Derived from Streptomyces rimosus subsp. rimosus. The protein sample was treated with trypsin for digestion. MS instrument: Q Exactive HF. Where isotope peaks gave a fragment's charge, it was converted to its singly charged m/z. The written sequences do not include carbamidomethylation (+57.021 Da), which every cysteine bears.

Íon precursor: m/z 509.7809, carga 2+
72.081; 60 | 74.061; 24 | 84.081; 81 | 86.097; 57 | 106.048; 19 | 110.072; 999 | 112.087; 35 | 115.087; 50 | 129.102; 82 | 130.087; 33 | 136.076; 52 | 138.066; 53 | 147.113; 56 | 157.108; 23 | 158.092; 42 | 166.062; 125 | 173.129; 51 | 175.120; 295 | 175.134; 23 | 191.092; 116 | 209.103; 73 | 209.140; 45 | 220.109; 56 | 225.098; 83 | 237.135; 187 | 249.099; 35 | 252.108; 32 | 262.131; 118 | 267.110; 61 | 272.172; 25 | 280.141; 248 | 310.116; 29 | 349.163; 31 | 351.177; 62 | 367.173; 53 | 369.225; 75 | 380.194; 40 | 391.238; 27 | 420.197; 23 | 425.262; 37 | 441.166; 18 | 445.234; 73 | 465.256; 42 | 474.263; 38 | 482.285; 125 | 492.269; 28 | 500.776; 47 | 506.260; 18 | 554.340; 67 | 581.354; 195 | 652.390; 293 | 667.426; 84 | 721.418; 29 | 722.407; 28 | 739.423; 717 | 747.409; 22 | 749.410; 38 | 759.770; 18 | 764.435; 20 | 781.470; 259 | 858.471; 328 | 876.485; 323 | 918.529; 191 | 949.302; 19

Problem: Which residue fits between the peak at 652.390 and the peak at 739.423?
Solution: The match is serine (S): gap 87.033, residue mass 87.032.

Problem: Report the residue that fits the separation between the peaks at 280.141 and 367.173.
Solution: The distance between the peaks is 87.032, which fits the residue mass of serine (S), 87.032.

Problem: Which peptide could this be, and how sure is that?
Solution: AAHSAGVLHR
Confidence in the match: 0.95
Not ruled out: nothing close

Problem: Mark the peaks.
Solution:
- 72.08: immonium V
- 86.10: immonium L/I
- 110.07: immonium H
- 112.09: immonium R-NH3
- 115.09: a2
- 157.11: y1-H2O
- 158.09: y1-NH3
- 175.12: y1
- 209.10: internal AH
- 225.10: internal HS
- 262.13: b3-H2O
- 280.14: b3
- 349.16: b4-H2O
- 367.17: b4
- 420.20: b5-H2O
- 425.26: y3
- 465.26: y9-H2O++
- 474.26: y9++
- 500.78: precursor-H2O++
- 581.35: y5
- 652.39: y6
- 721.42: y7-H2O
- 739.42: y7
- 858.47: y8-H2O
- 876.49: y8